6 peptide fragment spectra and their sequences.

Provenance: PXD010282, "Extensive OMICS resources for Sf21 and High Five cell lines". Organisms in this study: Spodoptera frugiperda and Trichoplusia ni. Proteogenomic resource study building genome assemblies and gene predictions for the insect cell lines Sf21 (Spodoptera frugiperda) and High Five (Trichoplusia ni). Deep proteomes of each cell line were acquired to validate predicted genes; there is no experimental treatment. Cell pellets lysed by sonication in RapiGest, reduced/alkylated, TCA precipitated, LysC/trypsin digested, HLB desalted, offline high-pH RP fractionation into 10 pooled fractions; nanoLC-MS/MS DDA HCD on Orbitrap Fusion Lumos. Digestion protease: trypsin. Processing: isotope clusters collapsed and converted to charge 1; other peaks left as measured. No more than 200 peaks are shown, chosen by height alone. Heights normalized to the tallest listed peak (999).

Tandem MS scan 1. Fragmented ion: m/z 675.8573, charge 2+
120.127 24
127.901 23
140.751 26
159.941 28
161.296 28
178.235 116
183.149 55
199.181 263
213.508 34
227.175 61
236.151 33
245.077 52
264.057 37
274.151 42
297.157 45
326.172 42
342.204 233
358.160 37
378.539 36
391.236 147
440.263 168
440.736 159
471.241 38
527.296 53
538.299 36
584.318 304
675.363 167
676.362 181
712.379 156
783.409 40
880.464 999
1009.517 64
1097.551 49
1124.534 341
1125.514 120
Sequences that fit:
1) LLDEPAQGSPPAR: 99%
What each peak is: 440.26 -> y4, 527.30 -> y5, 584.32 -> y6, 712.38 -> y7, 783.41 -> y8, 880.46 -> y9, 440.74 -> y9(2+), 1009.52 -> y10, 1124.53 -> y11, 227.18 -> b2, 342.20 -> b3, 471.24 -> b4, 199.18 -> a2, 245.08 -> int. DE, 297.16 -> int. PAQ, 358.16 -> int. LDE

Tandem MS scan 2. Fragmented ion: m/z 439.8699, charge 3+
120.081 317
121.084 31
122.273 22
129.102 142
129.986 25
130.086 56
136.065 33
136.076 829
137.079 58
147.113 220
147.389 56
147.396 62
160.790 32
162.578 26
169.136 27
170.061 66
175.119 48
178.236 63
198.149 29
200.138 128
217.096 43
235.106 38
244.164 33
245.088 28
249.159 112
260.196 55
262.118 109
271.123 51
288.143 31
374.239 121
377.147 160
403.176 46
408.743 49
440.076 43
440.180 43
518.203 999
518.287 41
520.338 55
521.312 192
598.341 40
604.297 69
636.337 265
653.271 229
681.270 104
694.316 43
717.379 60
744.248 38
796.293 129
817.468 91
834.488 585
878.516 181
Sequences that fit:
1) MRDDYDFNIK at M+1: 99%
Taxon: Trichoplusia ni
What each peak is: 147.11 -> y1, 260.20 -> y2, 374.24 -> y3, 521.31 -> y4, 636.34 -> y5, 288.14 -> b2, 403.18 -> b3, 518.20 -> b4, 681.27 -> b5, 796.29 -> b6, 129.10 -> y1-H2O, 130.09 -> y1-NH3, 271.12 -> b2-NH3, 136.07 -> b2-NH3(2+), 653.27 -> a5, 262.12 -> int. FN, 377.15 -> int. DFN, 120.08 -> immonium F, 136.08 -> immonium Y, 121.08 -> immonium F+i, 137.08 -> immonium Y+i

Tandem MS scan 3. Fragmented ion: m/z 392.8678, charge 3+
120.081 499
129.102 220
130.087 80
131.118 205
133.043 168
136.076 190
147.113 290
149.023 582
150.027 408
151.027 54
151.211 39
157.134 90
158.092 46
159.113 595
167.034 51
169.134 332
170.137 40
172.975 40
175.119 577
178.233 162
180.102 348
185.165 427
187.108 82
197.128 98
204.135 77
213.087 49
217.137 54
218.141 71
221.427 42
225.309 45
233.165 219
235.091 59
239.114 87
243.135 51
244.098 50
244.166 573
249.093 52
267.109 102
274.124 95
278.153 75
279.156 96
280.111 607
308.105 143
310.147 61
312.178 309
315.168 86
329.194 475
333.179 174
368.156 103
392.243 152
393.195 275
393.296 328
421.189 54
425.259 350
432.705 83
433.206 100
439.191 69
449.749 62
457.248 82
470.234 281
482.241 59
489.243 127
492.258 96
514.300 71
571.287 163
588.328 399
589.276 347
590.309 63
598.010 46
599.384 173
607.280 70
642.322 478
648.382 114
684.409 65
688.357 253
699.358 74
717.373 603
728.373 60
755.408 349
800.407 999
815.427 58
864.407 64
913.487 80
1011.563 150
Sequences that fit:
1) LC[+57.0215]FLATHEGK at M+1: 99%
What each peak is: 147.11 -> y1, 204.14 -> y2, 333.18 -> y3, 470.23 -> y4, 571.29 -> y5, 642.32 -> y6, 755.41 -> y7, 274.12 -> b2, 421.19 -> b3, 129.10 -> y1-H2O, 130.09 -> y1-NH3, 187.11 -> y2-NH3, 315.17 -> y3-H2O, 688.36 -> b6-H2O, 120.08 -> immonium F, 133.04 -> immonium C(cam)

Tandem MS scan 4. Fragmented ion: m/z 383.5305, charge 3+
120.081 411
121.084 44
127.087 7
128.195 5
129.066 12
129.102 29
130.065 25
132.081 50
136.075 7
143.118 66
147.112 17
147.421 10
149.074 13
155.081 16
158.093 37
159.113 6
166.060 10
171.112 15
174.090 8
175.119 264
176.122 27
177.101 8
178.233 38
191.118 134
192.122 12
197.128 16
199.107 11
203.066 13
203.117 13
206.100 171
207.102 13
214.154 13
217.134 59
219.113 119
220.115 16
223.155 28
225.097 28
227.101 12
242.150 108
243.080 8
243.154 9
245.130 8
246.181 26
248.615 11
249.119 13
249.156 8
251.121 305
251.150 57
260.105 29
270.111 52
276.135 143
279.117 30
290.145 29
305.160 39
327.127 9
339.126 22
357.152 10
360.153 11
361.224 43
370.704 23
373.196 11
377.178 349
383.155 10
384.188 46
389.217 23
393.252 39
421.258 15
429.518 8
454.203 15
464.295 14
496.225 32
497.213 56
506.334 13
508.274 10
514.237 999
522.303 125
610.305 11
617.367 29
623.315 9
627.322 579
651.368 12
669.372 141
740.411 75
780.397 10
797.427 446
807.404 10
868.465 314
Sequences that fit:
1) MFAGLLHSDR at M+2: 99%
What each peak is: 175.12 -> y1, 290.15 -> y2, 377.18 -> y3, 514.24 -> y4, 627.32 -> y5, 740.41 -> y6, 370.70 -> y6(2+), 797.43 -> y7, 868.47 -> y8, 508.27 -> y9(2+), 279.12 -> b2, 158.09 -> y1-NH3, 360.15 -> y3-NH3, 496.23 -> y4-H2O, 497.21 -> y4-NH3, 248.62 -> y4-H2O(2+), 305.16 -> y5-H2O(2+), 780.40 -> y7-NH3, 251.12 -> a2, 129.07 -> int. AG, 143.12 -> int. GL-CO, 171.11 -> int. GL, 191.12 -> int. FA-CO, 203.07 -> int. SD, 219.11 -> int. FA, 223.16 -> int. LH-CO, 225.10 -> int. HS, 242.15 -> int. AGL, 251.15 -> int. LH, 276.14 -> int. FAG, 389.22 -> int. FAGL, 421.26 -> int. GLLH, 120.08 -> immonium F, 121.08 -> immonium F+i, 176.12 -> y1+i, 192.12 -> int. FA-CO+i, 220.12 -> int. FA+i, 243.15 -> int. AGL+i

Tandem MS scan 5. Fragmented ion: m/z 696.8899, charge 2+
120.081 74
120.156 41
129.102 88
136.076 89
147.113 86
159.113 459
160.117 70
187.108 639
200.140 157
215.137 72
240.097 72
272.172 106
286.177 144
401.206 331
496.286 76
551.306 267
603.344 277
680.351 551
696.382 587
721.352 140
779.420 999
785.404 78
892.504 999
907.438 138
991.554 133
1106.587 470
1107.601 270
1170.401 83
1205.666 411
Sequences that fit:
1) SVVDVLVEHAAPR at M+1: 99%
What each peak is: 272.17 -> y2, 551.31 -> y5, 680.35 -> y6, 779.42 -> y7, 892.50 -> y8, 991.55 -> y9, 496.29 -> y9(2+), 1106.59 -> y10, 1205.67 -> y11, 603.34 -> y11(2+), 187.11 -> b2, 286.18 -> b3, 401.21 -> b4, 159.11 -> a2, 160.12 -> a2+i

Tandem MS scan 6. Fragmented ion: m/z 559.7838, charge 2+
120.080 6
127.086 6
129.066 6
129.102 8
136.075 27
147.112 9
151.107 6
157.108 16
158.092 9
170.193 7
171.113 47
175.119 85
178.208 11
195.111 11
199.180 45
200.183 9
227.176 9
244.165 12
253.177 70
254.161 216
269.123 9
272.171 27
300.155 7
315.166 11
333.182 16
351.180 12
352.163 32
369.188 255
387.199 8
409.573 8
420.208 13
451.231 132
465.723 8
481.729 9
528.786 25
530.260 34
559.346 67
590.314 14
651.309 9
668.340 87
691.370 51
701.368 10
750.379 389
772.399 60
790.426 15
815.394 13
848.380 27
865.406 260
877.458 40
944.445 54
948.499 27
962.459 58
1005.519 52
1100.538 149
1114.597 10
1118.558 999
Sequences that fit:
1) RPN[+0.9840]ALDFER: 99%
Taxon: Trichoplusia ni
What each peak is: 175.12 -> y1, 451.23 -> y3, 750.38 -> y6, 865.41 -> y7, 962.46 -> y8, 481.73 -> y8(2+), 254.16 -> b2, 369.19 -> b3, 668.34 -> b6, 944.45 -> b8, 157.11 -> y1-H2O, 158.09 -> y1-NH3, 848.38 -> y7-NH3, 351.18 -> b3-H2O, 352.16 -> b3-NH3, 651.31 -> b6-NH3, 1118.56 -> precursor, 300.16 -> int. N[+0.9840]AL, 120.08 -> immonium F